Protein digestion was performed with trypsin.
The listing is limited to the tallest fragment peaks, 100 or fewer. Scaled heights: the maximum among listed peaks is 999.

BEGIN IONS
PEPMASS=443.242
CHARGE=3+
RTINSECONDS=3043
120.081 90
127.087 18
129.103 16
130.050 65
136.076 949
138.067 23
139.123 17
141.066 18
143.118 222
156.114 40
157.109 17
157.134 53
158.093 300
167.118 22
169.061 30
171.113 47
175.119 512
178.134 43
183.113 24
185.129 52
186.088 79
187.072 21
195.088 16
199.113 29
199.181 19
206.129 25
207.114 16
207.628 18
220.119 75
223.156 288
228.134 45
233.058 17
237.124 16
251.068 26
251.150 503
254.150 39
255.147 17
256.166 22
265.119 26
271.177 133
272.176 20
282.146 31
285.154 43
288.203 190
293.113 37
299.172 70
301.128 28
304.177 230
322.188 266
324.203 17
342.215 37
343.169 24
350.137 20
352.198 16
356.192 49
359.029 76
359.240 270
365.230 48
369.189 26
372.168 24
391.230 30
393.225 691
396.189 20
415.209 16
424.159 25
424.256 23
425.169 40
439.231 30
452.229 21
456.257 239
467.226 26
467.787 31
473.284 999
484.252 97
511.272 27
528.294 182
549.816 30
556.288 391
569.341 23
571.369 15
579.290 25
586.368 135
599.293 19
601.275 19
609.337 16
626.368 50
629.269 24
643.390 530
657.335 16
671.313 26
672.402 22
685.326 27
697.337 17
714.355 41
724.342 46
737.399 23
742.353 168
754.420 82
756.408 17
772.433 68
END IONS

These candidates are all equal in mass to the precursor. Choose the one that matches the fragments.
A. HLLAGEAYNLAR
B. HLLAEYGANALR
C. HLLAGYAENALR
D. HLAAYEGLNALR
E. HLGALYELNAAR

D - HLAAYEGLNALR. Count of matched b and y ions: 4 for A, 5 for B, 5 for C, 14 for D and 2 for E.

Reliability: confident, 99%
Ions assigned: y1+ = 175.119, y2+ = 288.203, y3+ = 359.240, y4+ = 473.284, y5+ = 586.368, y6+ = 643.390, y7+ = 772.433, b2+ = 251.150, b3+ = 322.188, b4+ = 393.225, b5+ = 556.288, b6+ = 685.326, b6++ = 343.169, b7+ = 742.353, y1-H2O+ = 157.109, y1-NH3+ = 158.093, y2-NH3+ = 271.177, y3-NH3+ = 342.215, y4-NH3+ = 456.257, y5-NH3+ = 569.341, y6-NH3+ = 626.368, y7-H2O+ = 754.420, b3-H2O+ = 304.177, b7-H2O+ = 724.342, a2+ = 223.156, a4+ = 365.230, a5+ = 528.294, a6+ = 657.335, a7+ = 714.355, internal GL-CO = 143.118, internal LA-CO = 157.134, internal EG-H2O = 169.061, internal GL = 171.113, internal LA = 185.129, internal NA = 186.088, internal EG = 187.072, internal LN = 228.134, internal LAA = 256.166, internal YE-CO = 265.119, internal GLN = 285.154, internal YE = 293.113, internal LNA = 299.172, internal YEG = 350.137, internal GLNA = 356.192, imm. Y = 136.076